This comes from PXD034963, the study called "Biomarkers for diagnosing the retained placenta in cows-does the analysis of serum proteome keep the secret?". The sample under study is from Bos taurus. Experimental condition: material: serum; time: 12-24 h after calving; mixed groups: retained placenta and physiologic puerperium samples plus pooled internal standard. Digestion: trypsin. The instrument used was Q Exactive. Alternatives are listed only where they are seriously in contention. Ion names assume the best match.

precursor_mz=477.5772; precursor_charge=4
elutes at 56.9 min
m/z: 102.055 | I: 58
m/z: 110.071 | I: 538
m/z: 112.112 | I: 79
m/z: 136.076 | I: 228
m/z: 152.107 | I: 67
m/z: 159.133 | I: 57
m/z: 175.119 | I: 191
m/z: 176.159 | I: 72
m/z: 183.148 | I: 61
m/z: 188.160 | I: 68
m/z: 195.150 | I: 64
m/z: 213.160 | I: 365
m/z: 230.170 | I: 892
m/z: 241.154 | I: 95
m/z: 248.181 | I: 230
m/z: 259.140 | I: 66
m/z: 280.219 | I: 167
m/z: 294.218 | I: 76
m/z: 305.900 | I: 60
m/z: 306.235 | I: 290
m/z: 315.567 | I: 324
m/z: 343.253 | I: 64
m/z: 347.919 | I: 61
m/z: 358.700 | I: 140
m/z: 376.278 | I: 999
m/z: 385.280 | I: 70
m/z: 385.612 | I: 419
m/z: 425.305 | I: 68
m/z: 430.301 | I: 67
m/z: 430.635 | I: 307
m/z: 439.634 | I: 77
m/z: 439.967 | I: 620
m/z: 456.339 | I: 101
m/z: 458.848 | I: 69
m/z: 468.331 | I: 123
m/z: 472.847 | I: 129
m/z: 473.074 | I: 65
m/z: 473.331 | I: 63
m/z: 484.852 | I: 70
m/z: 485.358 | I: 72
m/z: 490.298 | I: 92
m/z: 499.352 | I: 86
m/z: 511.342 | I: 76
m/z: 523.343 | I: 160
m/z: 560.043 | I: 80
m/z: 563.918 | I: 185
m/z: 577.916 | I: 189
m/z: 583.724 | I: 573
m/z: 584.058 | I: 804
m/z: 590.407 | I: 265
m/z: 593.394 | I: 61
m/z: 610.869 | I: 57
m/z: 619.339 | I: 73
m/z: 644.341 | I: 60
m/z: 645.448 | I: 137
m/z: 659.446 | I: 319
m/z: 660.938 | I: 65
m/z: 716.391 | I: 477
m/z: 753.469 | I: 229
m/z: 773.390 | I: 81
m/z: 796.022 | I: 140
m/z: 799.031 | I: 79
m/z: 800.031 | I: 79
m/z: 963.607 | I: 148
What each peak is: {"376.278": "y1", "590.407": "y3", "753.469": "y4", "963.607": "y6", "660.938": "y7++", "294.218": "b1++", "472.847": "b2++", "315.567": "b2+++", "347.919": "b3+++", "577.916": "b4++", "385.612": "b4+++", "659.446": "b5++", "439.967": "b5+++", "511.342": "b7+++", "473.074": "p-H2O++++", "136.076": "immonium Y", "230.170": "whole tag"}
Best hit: [TMT6plex]-K[TMT6plex]K[TMT6plex]PIYITK[TMT6plex]
Confidence in the match: secure
Alternative assignments: none
Share of listed intensity explained: 42% | Bond coverage: 6 of 7 | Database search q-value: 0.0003 | Taxon: Bos taurus